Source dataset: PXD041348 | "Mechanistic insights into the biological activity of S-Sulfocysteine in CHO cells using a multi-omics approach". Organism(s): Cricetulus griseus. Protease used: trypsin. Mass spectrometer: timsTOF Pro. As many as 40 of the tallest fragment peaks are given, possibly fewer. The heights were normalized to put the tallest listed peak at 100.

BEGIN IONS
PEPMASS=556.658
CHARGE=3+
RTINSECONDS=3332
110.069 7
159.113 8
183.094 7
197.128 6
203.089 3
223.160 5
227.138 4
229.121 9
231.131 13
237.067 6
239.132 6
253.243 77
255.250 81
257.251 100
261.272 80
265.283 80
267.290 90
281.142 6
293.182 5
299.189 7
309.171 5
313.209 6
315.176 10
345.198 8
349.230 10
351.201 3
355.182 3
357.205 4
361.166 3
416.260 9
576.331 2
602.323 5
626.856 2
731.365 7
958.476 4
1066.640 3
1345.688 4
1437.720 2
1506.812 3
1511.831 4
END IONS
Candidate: [+304.2071]-AK[+304.2071]EEADQIR
Match probability: 90%
Modifications: a TMTpro tag on the N-terminus and a TMTpro tag on K2 | Formula: C59[13C]14H124N16[15N]4O23 | Theoretical neutral mass: 1666.9499 Da | Bond coverage: 3 of 8 | Observed mass: 1666.952 Da
Explained peaks: y3 at 416.260, y5 at 602.323, b6^2 at 626.856, y6 at 731.365, b4 at 1066.640